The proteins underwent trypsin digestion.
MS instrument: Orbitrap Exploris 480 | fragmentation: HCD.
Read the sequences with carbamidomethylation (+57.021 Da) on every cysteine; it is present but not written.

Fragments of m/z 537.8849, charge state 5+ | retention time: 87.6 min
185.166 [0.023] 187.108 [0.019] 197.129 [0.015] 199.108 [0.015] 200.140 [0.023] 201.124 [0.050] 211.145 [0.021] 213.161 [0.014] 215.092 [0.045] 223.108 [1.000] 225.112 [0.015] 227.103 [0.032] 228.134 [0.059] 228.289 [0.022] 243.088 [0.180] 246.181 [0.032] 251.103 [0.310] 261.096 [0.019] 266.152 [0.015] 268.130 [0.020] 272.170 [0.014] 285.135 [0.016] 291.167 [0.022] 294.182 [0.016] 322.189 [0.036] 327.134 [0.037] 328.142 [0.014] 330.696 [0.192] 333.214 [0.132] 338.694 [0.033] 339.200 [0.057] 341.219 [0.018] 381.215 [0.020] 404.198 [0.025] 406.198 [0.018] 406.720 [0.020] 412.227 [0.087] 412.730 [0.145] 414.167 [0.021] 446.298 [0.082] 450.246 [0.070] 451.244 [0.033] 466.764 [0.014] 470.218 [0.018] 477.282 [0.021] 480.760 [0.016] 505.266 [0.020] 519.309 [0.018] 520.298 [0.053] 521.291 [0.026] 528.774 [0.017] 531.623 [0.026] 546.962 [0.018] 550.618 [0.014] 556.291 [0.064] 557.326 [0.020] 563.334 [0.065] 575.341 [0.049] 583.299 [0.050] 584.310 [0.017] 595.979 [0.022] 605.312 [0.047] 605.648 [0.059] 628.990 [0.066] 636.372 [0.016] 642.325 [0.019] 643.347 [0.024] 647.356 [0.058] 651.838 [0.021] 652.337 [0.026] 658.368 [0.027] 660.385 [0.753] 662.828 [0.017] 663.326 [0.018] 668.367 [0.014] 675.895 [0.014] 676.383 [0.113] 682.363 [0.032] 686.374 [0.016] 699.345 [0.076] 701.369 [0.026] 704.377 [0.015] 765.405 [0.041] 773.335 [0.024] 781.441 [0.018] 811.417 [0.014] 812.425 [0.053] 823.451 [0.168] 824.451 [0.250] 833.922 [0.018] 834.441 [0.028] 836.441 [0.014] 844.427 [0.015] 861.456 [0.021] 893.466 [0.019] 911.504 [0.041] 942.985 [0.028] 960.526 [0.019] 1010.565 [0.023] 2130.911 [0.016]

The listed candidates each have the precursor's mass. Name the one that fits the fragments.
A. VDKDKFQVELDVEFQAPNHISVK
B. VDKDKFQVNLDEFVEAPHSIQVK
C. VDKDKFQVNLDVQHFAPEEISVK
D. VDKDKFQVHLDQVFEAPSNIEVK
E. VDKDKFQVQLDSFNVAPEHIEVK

C = VDKDKFQVNLDVQHFAPEEISVK.

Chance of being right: 0.99
Identified fragments:
y_2: 246.181
y_3: 333.214
y_4: 446.298
y_5: 575.341
y_6: 704.377
y_21^3: 824.451
b_7: 861.456
b_8: 960.526
b_8^2: 480.760
b_11^2: 651.838
b_12^2: 701.369
b_13^2: 765.405
b_14^2: 833.922
b_14^3: 556.291
b_15^3: 605.312
b_16^2: 942.985
b_16^3: 628.990
y_5-H2O: 557.326
y_6-H2O: 686.374
b_7-NH3: 844.427
b_9-H2O^2: 528.774
a_2: 187.108
b_15^3+i: 605.648
b_11^2+i: 652.337